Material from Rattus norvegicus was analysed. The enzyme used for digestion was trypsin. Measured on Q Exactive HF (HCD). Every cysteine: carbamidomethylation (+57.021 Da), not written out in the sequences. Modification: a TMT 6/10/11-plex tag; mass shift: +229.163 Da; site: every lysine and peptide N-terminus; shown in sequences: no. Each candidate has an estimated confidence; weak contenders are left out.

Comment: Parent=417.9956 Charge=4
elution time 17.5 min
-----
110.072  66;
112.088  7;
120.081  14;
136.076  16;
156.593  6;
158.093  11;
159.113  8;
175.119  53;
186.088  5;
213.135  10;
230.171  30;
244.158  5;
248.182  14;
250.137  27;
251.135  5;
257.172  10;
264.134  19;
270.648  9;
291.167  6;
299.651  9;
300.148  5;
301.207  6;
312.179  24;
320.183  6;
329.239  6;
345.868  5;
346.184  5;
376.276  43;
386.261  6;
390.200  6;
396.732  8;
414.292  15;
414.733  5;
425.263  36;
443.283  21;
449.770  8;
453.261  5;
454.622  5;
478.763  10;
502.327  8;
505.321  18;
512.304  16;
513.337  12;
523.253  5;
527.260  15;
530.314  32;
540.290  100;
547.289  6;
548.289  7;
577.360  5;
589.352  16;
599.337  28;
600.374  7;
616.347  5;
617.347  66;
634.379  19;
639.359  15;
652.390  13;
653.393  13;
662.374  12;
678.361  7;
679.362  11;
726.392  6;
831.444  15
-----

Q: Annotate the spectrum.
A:
ion	m/z
y1	376.28
y2	513.34
y2++	257.17
y3	600.37
y6++	449.77
y7+++	345.87
b1	301.21
b2	414.29
b3	577.36
b4	634.38
b6++	414.73
b7++	478.76
H immonium	110.07
Y immonium	136.08
whole tag	230.17

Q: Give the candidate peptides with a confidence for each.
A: ALYGHGQISHK
Confidence: 0.99
Competing matches: none